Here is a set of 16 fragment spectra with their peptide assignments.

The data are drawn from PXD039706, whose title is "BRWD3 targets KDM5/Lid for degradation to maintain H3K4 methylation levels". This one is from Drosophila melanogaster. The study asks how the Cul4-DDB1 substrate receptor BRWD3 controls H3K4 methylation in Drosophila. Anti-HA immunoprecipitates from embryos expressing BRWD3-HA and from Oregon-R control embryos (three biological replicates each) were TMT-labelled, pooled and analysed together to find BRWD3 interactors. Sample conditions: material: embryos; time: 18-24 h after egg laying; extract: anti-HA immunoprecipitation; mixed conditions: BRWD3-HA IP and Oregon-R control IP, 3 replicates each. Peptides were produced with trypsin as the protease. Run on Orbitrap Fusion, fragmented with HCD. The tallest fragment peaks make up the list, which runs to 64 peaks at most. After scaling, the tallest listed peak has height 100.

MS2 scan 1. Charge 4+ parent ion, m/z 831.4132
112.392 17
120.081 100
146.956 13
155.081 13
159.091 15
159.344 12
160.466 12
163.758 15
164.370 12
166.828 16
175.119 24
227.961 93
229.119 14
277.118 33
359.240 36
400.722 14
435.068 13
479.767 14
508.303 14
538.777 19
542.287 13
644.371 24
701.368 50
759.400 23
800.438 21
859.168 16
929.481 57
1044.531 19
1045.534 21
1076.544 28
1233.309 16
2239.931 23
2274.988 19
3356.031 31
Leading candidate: [TMT6plex]-EVENVEFVFEVMGSPGEGIDAVDLGDALR (confidence 90%)
Annotation:
Imm-F: 120.08
int. PG: 155.08
y1: 175.12
int. VE: 229.12
int. EF: 277.12
y3: 359.24
y6: 644.37
b4: 701.37
y7: 759.40
b5: 800.44
b6: 929.48
y10: 1044.53
y10 isotope: 1045.53
b7: 1076.54

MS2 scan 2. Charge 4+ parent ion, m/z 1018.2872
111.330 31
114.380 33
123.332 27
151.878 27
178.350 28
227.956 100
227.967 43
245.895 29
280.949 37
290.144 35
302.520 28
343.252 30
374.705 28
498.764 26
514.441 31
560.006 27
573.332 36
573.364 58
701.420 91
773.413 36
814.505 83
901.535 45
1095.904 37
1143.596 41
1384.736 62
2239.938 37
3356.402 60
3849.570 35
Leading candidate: [TMT6plex]-LMVQLSQSQDDEIGDGTTGVVVLAGALLEQAEGLIDR (confidence 90%)
Annotation:
y2: 290.14
b1: 343.25
y5: 573.33
b3: 573.36
b4: 701.42
y7: 773.41
b5: 814.51
b6: 901.54
y10: 1143.60
y13: 1384.74

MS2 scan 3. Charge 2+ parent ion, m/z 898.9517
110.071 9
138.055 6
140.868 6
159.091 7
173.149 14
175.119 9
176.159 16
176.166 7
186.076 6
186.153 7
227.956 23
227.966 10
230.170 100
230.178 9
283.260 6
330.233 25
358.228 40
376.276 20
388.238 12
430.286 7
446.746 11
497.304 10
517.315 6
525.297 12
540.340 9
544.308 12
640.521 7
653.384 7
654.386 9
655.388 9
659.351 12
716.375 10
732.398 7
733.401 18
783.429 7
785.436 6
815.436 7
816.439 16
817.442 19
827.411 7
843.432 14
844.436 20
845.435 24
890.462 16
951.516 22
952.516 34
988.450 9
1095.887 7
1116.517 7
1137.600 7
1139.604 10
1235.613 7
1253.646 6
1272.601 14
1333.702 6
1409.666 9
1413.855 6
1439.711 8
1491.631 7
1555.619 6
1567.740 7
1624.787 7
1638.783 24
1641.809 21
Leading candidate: [TMT6plex]-SAHGVQTFYIEC[Carbamidomethyl]R (confidence 90%)
Annotation:
Imm-H: 110.07
y1: 175.12
cleaved tag: 230.17
b2: 388.24
b7-18^2: 446.75
a3: 497.30
b3: 525.30
y7: 988.45
y8: 1116.52
y10: 1272.60
b10: 1333.70
y11: 1409.67

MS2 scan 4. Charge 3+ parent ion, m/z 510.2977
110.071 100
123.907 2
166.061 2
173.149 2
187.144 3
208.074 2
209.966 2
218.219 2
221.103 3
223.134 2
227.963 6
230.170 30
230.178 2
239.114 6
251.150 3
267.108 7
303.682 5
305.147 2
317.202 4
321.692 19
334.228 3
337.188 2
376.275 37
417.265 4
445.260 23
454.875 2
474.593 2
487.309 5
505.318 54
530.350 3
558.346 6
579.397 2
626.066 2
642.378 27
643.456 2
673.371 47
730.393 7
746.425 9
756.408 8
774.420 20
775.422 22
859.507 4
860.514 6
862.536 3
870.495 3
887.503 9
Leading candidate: [TMT6plex]-SQLDTLHEK[TMT6plex] (confidence 99%)
Annotation:
Imm-H: 110.07
cleaved tag: 230.17
int. HE-28: 239.11
int. LH: 251.15
int. HE: 267.11
b1: 317.20
y3^2: 321.69
y1: 376.28
a2: 417.27
b2: 445.26
y2-18: 487.31
y2: 505.32
a3: 530.35
b3: 558.35
y3: 642.38
b4: 673.37
a5: 746.43
b5-18: 756.41
b5: 774.42
a6: 859.51
b6: 887.50

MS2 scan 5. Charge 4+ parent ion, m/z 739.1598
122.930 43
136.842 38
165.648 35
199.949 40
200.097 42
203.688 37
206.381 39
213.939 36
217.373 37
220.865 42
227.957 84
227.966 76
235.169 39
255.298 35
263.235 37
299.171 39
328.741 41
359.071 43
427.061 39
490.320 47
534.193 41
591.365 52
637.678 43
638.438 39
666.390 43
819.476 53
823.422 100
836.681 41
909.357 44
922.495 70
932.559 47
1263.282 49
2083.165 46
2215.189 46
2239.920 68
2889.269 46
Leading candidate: [TMT6plex]-YAMLDVLNTGAMIGQTLIDLTNK[TMT6plex] (confidence 90%)
Annotation:
int. IGQ: 299.17
y2: 490.32
y3: 591.37
y10^2: 666.39
y5: 819.48
b5: 823.42
b6: 922.50
y6: 932.56

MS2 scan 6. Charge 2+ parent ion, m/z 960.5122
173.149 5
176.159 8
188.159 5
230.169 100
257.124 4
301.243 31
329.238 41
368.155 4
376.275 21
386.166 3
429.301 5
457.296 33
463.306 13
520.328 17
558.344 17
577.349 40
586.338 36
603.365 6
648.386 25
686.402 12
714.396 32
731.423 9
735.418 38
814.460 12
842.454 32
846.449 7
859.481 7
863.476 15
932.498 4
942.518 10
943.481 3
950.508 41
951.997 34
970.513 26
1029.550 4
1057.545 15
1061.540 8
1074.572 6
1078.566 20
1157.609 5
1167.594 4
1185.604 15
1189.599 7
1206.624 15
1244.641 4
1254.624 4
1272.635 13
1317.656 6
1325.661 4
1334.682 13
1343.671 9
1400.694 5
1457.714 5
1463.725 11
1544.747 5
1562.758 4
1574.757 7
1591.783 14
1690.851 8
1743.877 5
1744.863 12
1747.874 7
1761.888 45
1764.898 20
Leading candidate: [TMT6plex]-VQEQQQSQSAGGSK[TMT6plex] (confidence 99%)
Annotation:
cleaved tag: 230.17
int. QQ: 257.12
a1: 301.24
b1: 329.24
int. QEQ-18: 368.16
y1: 376.28
int. QEQ: 386.17
a2: 429.30
b2: 457.30
y2: 463.31
y3: 520.33
a3: 558.34
y4: 577.35
b3: 586.34
y5: 648.39
a4: 686.40
b4: 714.40
y6: 735.42
a5: 814.46
b5: 842.45
y7-17: 846.45
y7: 863.48
y8-18: 932.50
a6: 942.52
y8: 950.51
precursor-17^2: 952.00
b6: 970.51
a7: 1029.55
b7: 1057.55
y9-17: 1061.54
y9: 1078.57
a8: 1157.61
b8-18: 1167.59
b8: 1185.60
y10-17: 1189.60
y10: 1206.62
a9: 1244.64
b9-18: 1254.62
b9: 1272.64
y11-17: 1317.66
b10-18: 1325.66
y11: 1334.68
b10: 1343.67
b11: 1400.69
b12: 1457.71
y12: 1463.73
b13: 1544.75
y13-17: 1574.76
y13: 1591.78

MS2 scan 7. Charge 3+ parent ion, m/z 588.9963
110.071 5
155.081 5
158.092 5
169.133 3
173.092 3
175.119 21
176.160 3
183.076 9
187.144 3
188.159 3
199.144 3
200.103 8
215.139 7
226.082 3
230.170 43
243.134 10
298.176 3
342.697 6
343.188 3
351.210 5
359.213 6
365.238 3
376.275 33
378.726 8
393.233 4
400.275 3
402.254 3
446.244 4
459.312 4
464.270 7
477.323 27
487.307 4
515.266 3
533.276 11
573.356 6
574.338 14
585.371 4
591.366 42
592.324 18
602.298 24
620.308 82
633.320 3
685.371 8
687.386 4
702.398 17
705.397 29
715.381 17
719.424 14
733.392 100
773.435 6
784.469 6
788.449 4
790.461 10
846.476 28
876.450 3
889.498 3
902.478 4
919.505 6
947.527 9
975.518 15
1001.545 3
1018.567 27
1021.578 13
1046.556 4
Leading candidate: [TMT6plex]-ESSSIIEAQNTK[TMT6plex] (confidence 99%)
Annotation:
int. AQ: 200.10
int. IE-28: 215.14
cleaved tag: 230.17
int. IE: 243.13
y4-18^2: 351.21
b1: 359.21
y1: 376.28
b2: 446.24
y2-18: 459.31
y2: 477.32
b3-18: 515.27
b3: 533.28
y3-18: 573.36
y3-17: 574.34
y3: 591.37
b4-18: 602.30
b4: 620.31
y4-17: 702.40
a5: 705.40
b5-18: 715.38
y4: 719.42
b5: 733.39
y5-17: 773.44
y5: 790.46
b6: 846.48
y6-17: 902.48
y6: 919.51
a7: 947.53
b7: 975.52
a8: 1018.57
b8: 1046.56

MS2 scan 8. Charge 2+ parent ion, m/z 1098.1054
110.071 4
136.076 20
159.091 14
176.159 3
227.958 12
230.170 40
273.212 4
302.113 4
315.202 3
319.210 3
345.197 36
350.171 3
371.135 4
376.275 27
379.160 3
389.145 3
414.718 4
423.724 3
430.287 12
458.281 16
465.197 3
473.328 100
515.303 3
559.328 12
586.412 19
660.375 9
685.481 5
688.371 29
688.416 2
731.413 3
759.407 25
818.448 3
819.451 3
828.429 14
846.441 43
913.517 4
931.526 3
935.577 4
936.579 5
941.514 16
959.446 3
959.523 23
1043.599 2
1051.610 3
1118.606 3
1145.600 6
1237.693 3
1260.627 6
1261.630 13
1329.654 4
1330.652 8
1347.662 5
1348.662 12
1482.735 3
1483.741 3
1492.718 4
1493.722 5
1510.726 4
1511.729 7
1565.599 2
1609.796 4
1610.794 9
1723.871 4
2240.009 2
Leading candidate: [TMT6plex]-DITEASIWDSYVLPK[TMT6plex] (confidence 99%)
Annotation:
Imm-Y: 136.08
Imm-W: 159.09
cleaved tag: 230.17
int. WD: 302.11
b1: 345.20
int. SYV: 350.17
int. WDS-18: 371.14
y1: 376.28
int. WDS: 389.15
a2: 430.29
b2: 458.28
int. DSYV: 465.20
y2: 473.33
b3: 559.33
y3: 586.41
a4: 660.38
y4: 685.48
b4: 688.37
a5: 731.41
b5: 759.41
a6: 818.45
b6-18: 828.43
b6: 846.44
a7: 931.53
y6: 935.58
y6 isotope: 936.58
b7-18: 941.51
b7: 959.52
b8: 1145.60
b9: 1260.63
b10-18: 1329.65
b10: 1347.66
a11: 1482.74
a11 isotope: 1483.74
b11-18: 1492.72
b11-18 isotope: 1493.72
b11: 1510.73
b11 isotope: 1511.73
b12: 1609.80

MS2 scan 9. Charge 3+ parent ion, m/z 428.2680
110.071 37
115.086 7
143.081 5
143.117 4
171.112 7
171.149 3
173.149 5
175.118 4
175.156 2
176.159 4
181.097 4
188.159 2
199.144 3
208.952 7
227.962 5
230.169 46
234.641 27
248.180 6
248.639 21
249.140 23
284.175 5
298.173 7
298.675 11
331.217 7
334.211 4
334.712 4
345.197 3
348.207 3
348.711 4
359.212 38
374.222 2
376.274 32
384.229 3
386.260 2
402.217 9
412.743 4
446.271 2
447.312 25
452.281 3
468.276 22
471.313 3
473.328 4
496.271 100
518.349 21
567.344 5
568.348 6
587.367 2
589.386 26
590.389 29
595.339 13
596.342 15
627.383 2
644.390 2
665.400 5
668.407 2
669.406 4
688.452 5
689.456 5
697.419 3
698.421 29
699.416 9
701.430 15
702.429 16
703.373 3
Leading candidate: [TMT6plex]-EHVVAAAK[TMT6plex] (confidence 99%)
Annotation:
Imm-H: 110.07
int. AA-28: 115.09
int. AA: 143.08
int. VA-28: 143.12
int. VA: 171.11
int. VV-28: 171.15
int. VV: 199.14
cleaved tag: 230.17
b2^2: 248.64
b3^2: 298.17
a1: 331.22
b1: 359.21
b5-18^2: 374.22
y1: 376.27
y2: 447.31
a2: 468.28
b2: 496.27
y3: 518.35
a3: 567.34
y4: 589.39
b3: 595.34
y5: 688.45

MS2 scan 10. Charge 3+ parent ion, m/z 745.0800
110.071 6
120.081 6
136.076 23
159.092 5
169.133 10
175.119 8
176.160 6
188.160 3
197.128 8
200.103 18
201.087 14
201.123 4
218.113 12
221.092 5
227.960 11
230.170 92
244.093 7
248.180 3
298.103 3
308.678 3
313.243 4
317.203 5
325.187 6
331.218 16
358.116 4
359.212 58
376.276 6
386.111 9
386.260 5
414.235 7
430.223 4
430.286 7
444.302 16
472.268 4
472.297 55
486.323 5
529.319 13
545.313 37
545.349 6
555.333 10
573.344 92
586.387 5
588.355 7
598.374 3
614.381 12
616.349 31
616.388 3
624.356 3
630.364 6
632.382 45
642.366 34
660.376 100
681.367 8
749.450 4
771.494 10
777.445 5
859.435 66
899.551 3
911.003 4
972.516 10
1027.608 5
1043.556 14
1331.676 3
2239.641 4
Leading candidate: [TMT6plex]-SIDAQDLAYGAQK[TMT6plex]PVQA (confidence 99%)
Annotation:
Imm-Y: 136.08
y2-18: 200.10
y2-17: 201.09
y2: 218.11
cleaved tag: 230.17
b1: 317.20
int. PVQ: 325.19
y4: 414.24
b2: 430.29
b3: 545.31
a4: 588.36
int. GAQK[TMT6plex]: 614.38
b4: 616.35
y5: 771.49
b6: 859.44
y6: 899.55
b7: 972.52
y8: 1027.61
b8: 1043.56

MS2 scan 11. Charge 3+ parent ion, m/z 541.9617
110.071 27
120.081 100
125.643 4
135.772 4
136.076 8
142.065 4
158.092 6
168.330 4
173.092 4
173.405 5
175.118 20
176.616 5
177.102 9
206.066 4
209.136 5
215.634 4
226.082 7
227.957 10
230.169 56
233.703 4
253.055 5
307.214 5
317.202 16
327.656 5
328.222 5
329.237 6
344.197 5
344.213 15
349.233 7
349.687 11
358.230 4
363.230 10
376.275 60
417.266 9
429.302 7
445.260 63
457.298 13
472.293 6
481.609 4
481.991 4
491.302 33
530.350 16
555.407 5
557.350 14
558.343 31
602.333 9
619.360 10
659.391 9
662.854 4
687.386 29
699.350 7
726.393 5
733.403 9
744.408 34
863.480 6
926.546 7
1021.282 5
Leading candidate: [TMT6plex]-SQLEGFNQDK[TMT6plex] (confidence 99%)
Annotation:
Imm-F: 120.08
cleaved tag: 230.17
b1: 317.20
y1: 376.28
a2: 417.27
b2: 445.26
y2: 491.30
a3: 530.35
b3: 558.34
y3-17: 602.33
y3: 619.36
a4: 659.39
b4: 687.39
b5-18: 726.39
y4: 733.40
b5: 744.41

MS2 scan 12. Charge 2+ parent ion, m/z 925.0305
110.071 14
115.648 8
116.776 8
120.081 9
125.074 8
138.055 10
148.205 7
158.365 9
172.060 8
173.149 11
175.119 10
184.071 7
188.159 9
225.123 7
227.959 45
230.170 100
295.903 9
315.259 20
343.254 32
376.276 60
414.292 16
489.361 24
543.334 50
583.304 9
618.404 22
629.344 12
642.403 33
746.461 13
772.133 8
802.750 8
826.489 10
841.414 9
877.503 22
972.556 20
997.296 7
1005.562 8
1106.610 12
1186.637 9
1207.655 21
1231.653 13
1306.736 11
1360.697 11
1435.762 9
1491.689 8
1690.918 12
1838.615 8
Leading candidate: [TMT6plex]-LAEVTTQMQEIK[TMT6plex] (confidence 99%)
Annotation:
cleaved tag: 230.17
a1: 315.26
b1: 343.25
y1: 376.28
b2: 414.29
y2: 489.36
b3: 543.33
y3: 618.40
b4: 642.40
y4: 746.46
b6-18: 826.49
y5: 877.50
b7: 972.56
y6: 1005.56
y7: 1106.61
y8: 1207.66
b9: 1231.65
y9: 1306.74
b10: 1360.70
y10: 1435.76

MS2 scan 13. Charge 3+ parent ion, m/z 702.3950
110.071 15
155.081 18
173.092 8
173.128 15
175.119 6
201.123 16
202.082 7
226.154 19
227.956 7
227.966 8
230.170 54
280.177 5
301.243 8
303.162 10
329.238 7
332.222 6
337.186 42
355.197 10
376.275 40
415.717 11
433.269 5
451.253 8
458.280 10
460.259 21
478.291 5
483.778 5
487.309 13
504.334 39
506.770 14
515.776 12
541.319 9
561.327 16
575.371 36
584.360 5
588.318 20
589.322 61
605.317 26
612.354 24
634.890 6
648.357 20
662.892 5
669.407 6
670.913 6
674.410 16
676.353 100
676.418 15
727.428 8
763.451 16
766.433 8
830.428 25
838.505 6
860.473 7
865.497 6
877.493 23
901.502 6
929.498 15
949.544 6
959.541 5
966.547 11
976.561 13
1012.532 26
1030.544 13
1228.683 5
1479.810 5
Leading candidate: [TMT6plex]-VEM[Oxidation]APGVTVVNSTAQK[TMT6plex] (confidence 99%)
Annotation:
int. PG: 155.08
int. TA: 173.09
int. VT-28: 173.13
int. VT: 201.12
int. NS: 202.08
cleaved tag: 230.17
a1: 301.24
b1: 329.24
int. PGVT: 355.20
y1: 376.28
b2: 458.28
y2-17: 487.31
y2: 504.33
b3-64: 541.32
y3: 575.37
b3: 605.32
b4-64: 612.35
a4: 648.36
b4: 676.35
y4: 676.42
y5: 763.45
b6-64: 766.43
b6: 830.43
y6-17: 860.47
b7-64: 865.50
y6: 877.49
a7: 901.50
b7: 929.50
y7-17: 959.54
b8-64: 966.55
y7: 976.56
b8-18: 1012.53
b8: 1030.54
b10: 1228.68

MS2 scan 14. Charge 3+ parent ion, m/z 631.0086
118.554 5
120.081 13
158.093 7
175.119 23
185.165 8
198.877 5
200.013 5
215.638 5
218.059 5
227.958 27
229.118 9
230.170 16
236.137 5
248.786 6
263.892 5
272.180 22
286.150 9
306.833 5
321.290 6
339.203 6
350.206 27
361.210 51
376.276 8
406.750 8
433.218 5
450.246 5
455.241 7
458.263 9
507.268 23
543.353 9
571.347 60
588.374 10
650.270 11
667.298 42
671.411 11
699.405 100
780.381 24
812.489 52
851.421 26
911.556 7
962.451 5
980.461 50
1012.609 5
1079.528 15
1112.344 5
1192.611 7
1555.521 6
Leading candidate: [TMT6plex]-MPLQLVEALC[Carbamidomethyl]GFQR (confidence 99%)
Annotation:
Imm-F: 120.08
y1-17: 158.09
y1: 175.12
int. C[Carbamidomethyl]G: 218.06
int. VE: 229.12
cleaved tag: 230.17
y2-17: 286.15
int. PLQ: 339.20
b1: 361.21
y3-17: 433.22
y3: 450.25
b2: 458.26
y4: 507.27
a3: 543.35
b3: 571.35
y5-17: 650.27
y5: 667.30
a4: 671.41
b4: 699.41
y6: 780.38
b5: 812.49
y7: 851.42
b6: 911.56
y8-18: 962.45
y8: 980.46
y9: 1079.53
y10: 1192.61

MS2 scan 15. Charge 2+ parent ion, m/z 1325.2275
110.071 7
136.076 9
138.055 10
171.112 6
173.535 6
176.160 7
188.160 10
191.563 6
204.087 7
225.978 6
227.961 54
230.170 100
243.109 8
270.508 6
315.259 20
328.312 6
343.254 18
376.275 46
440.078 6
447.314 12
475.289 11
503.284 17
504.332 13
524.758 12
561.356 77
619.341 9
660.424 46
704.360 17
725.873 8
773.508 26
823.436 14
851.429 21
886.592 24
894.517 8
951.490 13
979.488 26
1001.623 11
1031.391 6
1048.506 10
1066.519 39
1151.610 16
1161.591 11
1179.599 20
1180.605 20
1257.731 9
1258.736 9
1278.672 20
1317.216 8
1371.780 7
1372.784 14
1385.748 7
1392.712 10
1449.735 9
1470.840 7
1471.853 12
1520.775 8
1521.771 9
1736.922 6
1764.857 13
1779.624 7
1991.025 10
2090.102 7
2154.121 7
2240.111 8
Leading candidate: [TMT6plex]-LC[Carbamidomethyl]GSGFQSIVNGAQDILVGGAK[TMT6plex] (confidence 99%)
Annotation:
cleaved tag: 230.17
int. NGA: 243.11
a1: 315.26
b1: 343.25
y1: 376.28
y2: 447.31
a2: 475.29
b2: 503.28
y3: 504.33
y4: 561.36
y5: 660.42
b5: 704.36
y6: 773.51
a6: 823.44
b6: 851.43
y7: 886.59
a7: 951.49
b7: 979.49
y8: 1001.62
b8-18: 1048.51
b8: 1066.52
a9: 1151.61
b9-18: 1161.59
b9: 1179.60
b9 isotope: 1180.61
y11: 1257.73
y11 isotope: 1258.74
b10: 1278.67
y12: 1371.78
b11: 1392.71
b12: 1449.74
y13: 1470.84
y13 isotope: 1471.85
b13: 1520.78
b13 isotope: 1521.77

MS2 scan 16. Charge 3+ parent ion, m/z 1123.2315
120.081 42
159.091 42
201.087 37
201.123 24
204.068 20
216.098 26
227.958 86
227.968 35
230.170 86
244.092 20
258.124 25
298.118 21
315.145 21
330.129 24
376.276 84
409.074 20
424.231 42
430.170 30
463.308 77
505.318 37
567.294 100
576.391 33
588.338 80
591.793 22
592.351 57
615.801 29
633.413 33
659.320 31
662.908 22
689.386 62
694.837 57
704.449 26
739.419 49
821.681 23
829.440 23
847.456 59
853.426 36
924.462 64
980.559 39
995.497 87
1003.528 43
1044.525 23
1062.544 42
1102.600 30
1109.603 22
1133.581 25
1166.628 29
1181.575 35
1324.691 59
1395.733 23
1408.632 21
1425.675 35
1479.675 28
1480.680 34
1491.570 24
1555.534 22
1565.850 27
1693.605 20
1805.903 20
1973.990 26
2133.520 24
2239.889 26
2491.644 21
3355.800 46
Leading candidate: [TMT6plex]-YGSAGSTAAWQDLQSLAEEAVTYFSEK[TMT6plex] (confidence 90%)
Annotation:
Imm-F: 120.08
Imm-W: 159.09
int. GSA: 216.10
cleaved tag: 230.17
int. AEE: 330.13
y1: 376.28
int. WQD: 430.17
y2: 505.32
y3: 592.35
y4: 739.42
b7: 853.43
b8: 924.46
b9: 995.50
y6: 1003.53
y7: 1102.60
b10: 1181.58